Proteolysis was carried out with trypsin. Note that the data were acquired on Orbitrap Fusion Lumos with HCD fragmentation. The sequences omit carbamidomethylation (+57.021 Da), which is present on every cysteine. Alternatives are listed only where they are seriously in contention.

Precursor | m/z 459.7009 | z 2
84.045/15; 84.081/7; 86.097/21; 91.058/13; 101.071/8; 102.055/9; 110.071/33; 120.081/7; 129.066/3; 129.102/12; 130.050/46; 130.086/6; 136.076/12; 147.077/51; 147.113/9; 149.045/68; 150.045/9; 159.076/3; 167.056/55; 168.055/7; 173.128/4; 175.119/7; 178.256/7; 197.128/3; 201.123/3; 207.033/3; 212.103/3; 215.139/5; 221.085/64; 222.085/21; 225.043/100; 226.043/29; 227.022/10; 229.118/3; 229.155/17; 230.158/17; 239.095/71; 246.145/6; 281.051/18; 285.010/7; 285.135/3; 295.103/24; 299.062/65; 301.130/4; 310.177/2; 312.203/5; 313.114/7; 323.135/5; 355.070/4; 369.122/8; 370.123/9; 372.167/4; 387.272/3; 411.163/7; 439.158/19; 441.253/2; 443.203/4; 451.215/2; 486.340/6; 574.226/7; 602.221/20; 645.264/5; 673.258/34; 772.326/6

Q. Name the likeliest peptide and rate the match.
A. DDAHYAVQ, probability 95%

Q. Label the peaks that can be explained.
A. imm(Q-NH3) (84.05) | imm(Q) (101.07) | imm(H) (110.07) | y1-H2O+ (129.07) | y1-NH3+ (130.05) | imm(Y) (136.08) | y1+ (147.08) | y2-NH3+ (229.12) | y2+ (246.15) | int(AHY) (372.17) | a4+ (411.16) | b4+ (439.16) | int(AHYA) (443.20) | a5+ (574.23) | b5+ (602.22) | a6+ (645.26) | b6+ (673.26) | b7+ (772.33)

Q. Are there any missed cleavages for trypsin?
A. No site was missed.